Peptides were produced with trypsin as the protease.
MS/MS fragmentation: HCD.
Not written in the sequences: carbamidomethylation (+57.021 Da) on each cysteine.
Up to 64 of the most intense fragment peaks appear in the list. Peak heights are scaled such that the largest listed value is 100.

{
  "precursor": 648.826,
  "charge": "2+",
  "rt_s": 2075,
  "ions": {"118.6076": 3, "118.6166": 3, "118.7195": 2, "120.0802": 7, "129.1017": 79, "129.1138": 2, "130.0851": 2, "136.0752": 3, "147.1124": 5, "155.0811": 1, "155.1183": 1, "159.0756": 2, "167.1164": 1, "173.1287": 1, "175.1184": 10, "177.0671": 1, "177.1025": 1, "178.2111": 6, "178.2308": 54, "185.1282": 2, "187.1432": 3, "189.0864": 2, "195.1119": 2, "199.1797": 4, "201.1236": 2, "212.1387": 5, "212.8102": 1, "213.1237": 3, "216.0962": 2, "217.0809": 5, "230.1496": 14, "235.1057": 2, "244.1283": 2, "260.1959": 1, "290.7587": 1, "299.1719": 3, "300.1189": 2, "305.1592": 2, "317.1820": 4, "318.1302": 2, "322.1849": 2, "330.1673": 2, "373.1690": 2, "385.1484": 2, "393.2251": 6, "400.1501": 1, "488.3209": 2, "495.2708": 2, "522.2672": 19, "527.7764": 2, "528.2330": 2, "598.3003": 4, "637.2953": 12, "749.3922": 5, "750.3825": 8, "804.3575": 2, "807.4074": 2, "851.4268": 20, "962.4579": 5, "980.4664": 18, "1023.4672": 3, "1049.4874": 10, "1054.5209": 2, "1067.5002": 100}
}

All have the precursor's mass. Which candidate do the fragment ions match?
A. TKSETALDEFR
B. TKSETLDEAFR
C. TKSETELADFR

Answer: B (TKSETLDEAFR).

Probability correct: 0.99
Interpreted peaks: y9 at 1067.5002 | y7 at 851.4268 | y4 at 522.2672 | y8 at 980.4664 | b2 at 230.1496 | y5 at 637.2953 | y9-H2O at 1049.4874 | y1 at 175.1184 | y6 at 750.3825 | immonium F at 120.0802 | y3 at 393.2251 | b2-H2O at 212.1387 | y8-H2O at 962.4579 | internal SE at 217.0809 | b3 at 317.1820 | y10++ at 598.3003 | b3-H2O at 299.1719 | b2-NH3 at 213.1237 | internal TLD at 330.1673 | internal SE-CO at 189.0864 | immonium R at 129.1138 | y2 at 322.1849 | internal SET at 318.1302 | y2-NH3 at 305.1592 | internal SET-H2O at 300.1189